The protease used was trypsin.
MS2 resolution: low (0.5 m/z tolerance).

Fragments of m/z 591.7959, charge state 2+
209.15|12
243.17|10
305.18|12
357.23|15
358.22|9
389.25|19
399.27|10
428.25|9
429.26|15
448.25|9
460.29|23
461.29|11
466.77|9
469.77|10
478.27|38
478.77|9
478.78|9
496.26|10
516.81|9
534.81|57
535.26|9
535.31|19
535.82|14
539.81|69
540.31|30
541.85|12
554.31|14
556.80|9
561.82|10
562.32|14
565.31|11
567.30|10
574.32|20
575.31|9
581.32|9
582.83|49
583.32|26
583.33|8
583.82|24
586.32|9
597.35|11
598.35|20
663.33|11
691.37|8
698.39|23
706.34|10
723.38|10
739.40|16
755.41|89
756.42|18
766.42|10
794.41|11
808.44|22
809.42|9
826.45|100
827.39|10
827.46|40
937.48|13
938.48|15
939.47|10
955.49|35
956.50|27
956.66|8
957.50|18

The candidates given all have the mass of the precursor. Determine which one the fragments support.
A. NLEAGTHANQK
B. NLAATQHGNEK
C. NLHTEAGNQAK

NLEAGTHANQK, labeled A. Matches (b and y ions) = 14 for A, 4 for B and 6 for C.

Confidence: 99%
Ion assignments:
m/z 826.45: y(8)
m/z 755.41: y(7)
m/z 534.81: y(10)++
m/z 582.83: parent-H2O++
m/z 478.27: y(9)++
m/z 955.49: y(9)
m/z 956.50: y(9) isotope
m/z 698.39: y(6)
m/z 460.29: y(4)
m/z 808.44: y(8)-H2O
m/z 389.25: y(3)
m/z 756.42: y(7) isotope
m/z 357.23: b(3)
m/z 938.48: y(9)-NH3
m/z 937.48: y(9)-H2O
m/z 794.41: b(8)
m/z 597.35: y(5)
m/z 706.34: b(7)-NH3
m/z 723.38: b(7)
m/z 827.39: y(8) isotope
m/z 939.47: y(9)-NH3 isotope
m/z 428.25: b(4)
m/z 586.32: b(6)